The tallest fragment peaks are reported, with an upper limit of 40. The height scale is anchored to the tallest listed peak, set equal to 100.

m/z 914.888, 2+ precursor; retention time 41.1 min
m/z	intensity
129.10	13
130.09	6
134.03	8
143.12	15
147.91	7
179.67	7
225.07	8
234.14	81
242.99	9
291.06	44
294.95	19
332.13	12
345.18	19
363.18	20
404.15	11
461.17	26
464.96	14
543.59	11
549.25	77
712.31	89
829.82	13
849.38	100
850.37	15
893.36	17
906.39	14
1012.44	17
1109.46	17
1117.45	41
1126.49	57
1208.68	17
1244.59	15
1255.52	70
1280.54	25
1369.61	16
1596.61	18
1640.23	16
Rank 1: GIC[Carbamidomethyl]ELEN[Deamidated]YHYGEESK (prob. 90%); or GIC[Carbamidomethyl]ELENYHYGEESK picked at isotope +1 (prob. 5%)
A deamidated peptide is hard to tell from a heavier isotope of the unmodified one.
PTMs: carbamidomethylation on C3 and deamidation on N7
Chemical formula: C78H113N19O30S
Calculated monoisotopic mass: 1827.7621 Da
Backbone bonds with an ion: 8 of 14
Precursor neutral mass: 1827.761 Da
Order taken from the database: G1-I2, C3-E4, L5-N7, G11-E12, S14-K15
Peaks accounted for under the best match: y2 (234.14), y3 (363.18), y5 (549.25), y6 (712.31), y7 (849.38), y8 (1012.44), y11 (1369.61), y13^2 (829.82), b9 (1117.45), b10 (1280.54), y1-H2O (129.10), y1-NH3 (130.09), y3-H2O (345.18), y9-H2O (1109.46), a2 (143.12), p-NH3^2 (906.39)

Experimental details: The sample under study is from Homo sapiens. Proteins were cut into peptides with trypsin. The spectra were recorded with HCD fragmentation.